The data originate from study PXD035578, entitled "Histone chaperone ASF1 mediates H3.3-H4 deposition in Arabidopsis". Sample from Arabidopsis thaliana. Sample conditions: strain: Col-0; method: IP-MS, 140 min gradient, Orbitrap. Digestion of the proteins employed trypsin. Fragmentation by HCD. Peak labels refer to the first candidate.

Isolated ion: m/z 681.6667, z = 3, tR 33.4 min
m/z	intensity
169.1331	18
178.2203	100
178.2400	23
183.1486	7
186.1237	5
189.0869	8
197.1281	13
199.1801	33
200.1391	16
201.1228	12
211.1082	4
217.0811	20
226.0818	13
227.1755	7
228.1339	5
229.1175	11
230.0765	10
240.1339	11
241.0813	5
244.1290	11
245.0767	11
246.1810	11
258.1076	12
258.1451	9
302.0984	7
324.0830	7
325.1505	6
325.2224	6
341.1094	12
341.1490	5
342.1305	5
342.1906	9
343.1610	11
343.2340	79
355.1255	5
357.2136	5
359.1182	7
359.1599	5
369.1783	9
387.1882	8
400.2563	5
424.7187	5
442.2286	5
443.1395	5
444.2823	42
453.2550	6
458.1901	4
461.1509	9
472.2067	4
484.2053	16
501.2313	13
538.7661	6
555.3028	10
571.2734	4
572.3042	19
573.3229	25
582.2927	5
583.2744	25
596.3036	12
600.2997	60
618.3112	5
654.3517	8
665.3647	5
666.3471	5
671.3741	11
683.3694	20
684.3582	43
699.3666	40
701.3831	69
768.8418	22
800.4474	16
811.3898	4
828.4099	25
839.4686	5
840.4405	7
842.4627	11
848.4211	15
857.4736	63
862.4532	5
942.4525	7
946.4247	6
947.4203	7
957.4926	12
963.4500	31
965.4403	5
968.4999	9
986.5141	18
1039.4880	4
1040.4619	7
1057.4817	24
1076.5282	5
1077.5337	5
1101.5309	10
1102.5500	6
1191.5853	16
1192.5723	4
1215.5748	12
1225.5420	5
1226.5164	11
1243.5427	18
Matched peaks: 246.18 -> y2 +VK; 343.23 -> y3 +P; 444.28 -> y4 +T; 573.32 -> y5 +E; 701.38 -> y6 +Q; 800.45 -> y7 +V; 857.47 -> y8 +G; 986.51 -> y9 +E; 1215.57 -> y11 +ND; 258.15 -> b2 +KE; 387.19 -> b3 +E; 501.23 -> b4 +N; 600.30 -> b5 +V; 699.37 -> b6 +V; 828.41 -> b7 +E; 942.45 -> b8 +N; 1057.48 -> b9 +D; 1243.54 -> b11 +EG; 325.22 -> y3-18; 683.37 -> y6-18; 684.36 -> y6-17; 342.19 -> y6-18^2+; 839.47 -> y8-18; 840.44 -> y8-17; 968.50 -> y9-18; 240.13 -> b2-18; 369.18 -> b3-18; 484.21 -> b4-17; 582.29 -> b5-18; 583.27 -> b5-17; 811.39 -> b7-17; 1040.46 -> b9-17; 1225.54 -> b11-18; 1226.52 -> b11-17; 572.30 -> a5; 671.37 -> a6; 169.13 -> internal-PV-28; 197.13 -> internal-PV; 200.14 -> internal-VQ-28; 201.12 -> internal-VE-28; 211.11 -> internal-VE-18; 217.08 -> internal-DE-28; 228.13 -> internal-VQ; 229.12 -> internal-VE; 230.08 -> internal-ND; 245.08 -> internal-DE; 258.11 -> internal-QE; 302.10 -> internal-DEG; 325.15 -> internal-ENV-18; 341.11 -> internal-END-18; 343.16 -> internal-ENV; 359.12 -> internal-END; 442.23 -> internal-ENVV; 458.19 -> internal-VEND; 472.21 -> internal-EENV
Proposed sequence: KEENVVENDEGVQETPVK (high)
Modified residues: none
Monoisotopic mass: 2041.9804 Da
Precursor error: -1.0 ppm
Intensity explained: 66%
Neutral mass: 2041.978 Da
Order taken from the database: K1-E2, V17-K18